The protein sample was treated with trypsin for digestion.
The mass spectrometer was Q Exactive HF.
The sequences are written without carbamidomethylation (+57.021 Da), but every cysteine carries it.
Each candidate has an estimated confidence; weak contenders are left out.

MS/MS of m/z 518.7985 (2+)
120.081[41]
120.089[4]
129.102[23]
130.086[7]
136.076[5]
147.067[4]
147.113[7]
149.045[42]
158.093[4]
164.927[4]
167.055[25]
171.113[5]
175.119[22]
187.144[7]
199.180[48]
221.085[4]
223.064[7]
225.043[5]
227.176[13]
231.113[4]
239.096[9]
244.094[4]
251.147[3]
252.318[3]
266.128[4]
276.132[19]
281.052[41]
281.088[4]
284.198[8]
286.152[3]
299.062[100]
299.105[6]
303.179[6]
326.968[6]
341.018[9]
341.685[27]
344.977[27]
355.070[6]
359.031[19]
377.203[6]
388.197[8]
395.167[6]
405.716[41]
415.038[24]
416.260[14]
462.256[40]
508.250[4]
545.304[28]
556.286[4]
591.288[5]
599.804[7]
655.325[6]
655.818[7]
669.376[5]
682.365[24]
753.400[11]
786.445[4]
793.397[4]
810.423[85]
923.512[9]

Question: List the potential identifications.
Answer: LLGAHEIQR
Certainty: confident
Alternatives: none close

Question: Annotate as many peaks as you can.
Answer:
810.423 y7
199.180 a2
405.716 y7++
462.256 y8++
545.304 y4
341.685 y5++
682.365 y5
175.119 y1
416.260 y3
227.176 b2
753.400 y6
923.512 y8
284.198 b3
395.167 internal GAHE
377.203 y6++
303.179 y2
171.113 internal LG
793.397 y7-NH3
508.250 internal HEIQ
158.093 y1-NH3
286.152 y2-NH3

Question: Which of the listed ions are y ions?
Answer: y1, y2, y3, y4, y5, y6, y7 and y8.

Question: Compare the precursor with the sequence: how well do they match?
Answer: -0.1 ppm, based on a calculated m/z of 518.7985.